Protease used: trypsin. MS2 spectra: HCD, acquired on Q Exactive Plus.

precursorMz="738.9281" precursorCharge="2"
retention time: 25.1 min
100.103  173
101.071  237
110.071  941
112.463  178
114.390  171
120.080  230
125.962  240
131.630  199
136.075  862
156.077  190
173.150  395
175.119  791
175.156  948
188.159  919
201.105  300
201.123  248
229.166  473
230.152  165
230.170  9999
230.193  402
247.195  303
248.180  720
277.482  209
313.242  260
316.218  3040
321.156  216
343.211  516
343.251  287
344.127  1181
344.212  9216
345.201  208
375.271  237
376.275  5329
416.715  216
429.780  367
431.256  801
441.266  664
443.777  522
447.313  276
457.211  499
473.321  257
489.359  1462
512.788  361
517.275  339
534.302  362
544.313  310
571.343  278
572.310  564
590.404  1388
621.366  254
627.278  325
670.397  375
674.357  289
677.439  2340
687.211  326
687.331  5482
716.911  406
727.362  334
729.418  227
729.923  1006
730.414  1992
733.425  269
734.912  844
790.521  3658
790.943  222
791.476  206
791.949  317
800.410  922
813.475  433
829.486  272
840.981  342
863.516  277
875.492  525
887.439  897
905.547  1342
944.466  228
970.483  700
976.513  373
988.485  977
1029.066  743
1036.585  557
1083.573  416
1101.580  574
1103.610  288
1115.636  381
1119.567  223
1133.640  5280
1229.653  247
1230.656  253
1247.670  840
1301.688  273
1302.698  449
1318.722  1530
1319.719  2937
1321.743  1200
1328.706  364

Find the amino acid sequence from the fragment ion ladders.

Precursor at m/z 738.9281 and 2+, hence neutral mass 1475.842 Da.

Reading the y ions from the C-terminus, with water plus a proton (19.018) as the start:
y1 376.275: +357.257 = K(+229.16)
y2 489.359: +113.084 = L/I
y3 590.404: +101.045 = T
y4 677.439: +87.035 = S
y5 790.521: +113.082 = L/I
y6 905.547: +115.026 = D
y7 1036.585: +131.038 = M
y8 1133.640: +97.055 = P
MH+ - last y ion: 343.21 = N with the terminal +229.16

Start at 1.007 (a proton) and follow the b series from the N-terminus:
b1 344.212: +343.205 = N with the terminal +229.16
b2 441.266: +97.054 = P
b3 572.310: +131.044 = M
b4 687.331: +115.021 = D
b5 800.410: +113.079 = L/I
b6 887.439: +87.029 = S
b7 988.485: +101.046 = T
b8 1101.580: +113.095 = L/I
From the final b ion to the whole peptide (MH+ minus water): 357.26 = K(+229.16)

The peptide [TMT6plex]-NPMDLSTIK[TMT6plex] is the match, with a theoretical mass of 1475.842 Da. These steps cannot tell L from I.

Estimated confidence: 0.99
Explained peaks: LS internal (201.123), whole tag (230.170), a1 (316.218), PMD internal (344.127), b1 (344.212), y1 (376.275), b2 (441.266), PMDL internal (457.211), y2 (489.359), a3 (544.313), b3 (572.310), y3 (590.404), y4 (677.439), b4 (687.331), prec-H2O²⁺ (729.923), prec-NH3²⁺ (730.414), y5 (790.521), b5 (800.410), b6 (887.439), y6 (905.547), b7-H2O (970.483), b7 (988.485), y7 (1036.585), b8-H2O (1083.573), b8 (1101.580), y8-H2O (1115.636), y8 (1133.640)